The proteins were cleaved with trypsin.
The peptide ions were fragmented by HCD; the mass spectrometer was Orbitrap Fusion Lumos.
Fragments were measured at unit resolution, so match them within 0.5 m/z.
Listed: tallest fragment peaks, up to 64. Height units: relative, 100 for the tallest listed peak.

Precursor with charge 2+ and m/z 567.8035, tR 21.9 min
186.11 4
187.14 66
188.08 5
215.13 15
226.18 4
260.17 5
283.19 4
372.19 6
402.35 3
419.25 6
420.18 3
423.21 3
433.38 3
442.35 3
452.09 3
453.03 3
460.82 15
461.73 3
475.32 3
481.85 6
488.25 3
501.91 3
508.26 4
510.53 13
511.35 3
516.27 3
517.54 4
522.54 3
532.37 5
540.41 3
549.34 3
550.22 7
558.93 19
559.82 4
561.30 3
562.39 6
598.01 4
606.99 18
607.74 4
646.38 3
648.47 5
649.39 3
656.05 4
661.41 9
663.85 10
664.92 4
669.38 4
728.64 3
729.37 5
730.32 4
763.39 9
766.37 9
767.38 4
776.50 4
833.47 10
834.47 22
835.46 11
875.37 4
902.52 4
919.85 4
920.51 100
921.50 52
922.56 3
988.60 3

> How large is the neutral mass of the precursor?
1133.592 Da, obtained as 2 × (m/z − 1.00728).

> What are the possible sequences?
1. TISGDVETGKK, very strong

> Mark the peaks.
| m/z | ion |
|---|---|
| 187.14 | a2 |
| 215.13 | b2 |
| 433.38 | y4 |
| 460.82 | y9^2 |
| 558.93 | prec-H2O^2 |
| 562.39 | y5 |
| 661.41 | y6 |
| 776.50 | y7 |
| 833.47 | y8 |
| 902.52 | y9-H2O |
| 920.51 | y9 |
| 921.50 | y9 iso1 |
| 988.60 | b10 |

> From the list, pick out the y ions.
y4, y5, y6, y7, y8 and y9.

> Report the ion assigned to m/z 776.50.
Peak at m/z 776.50, assigned y7: the last 7 residues (DVETGKK), charge 1+.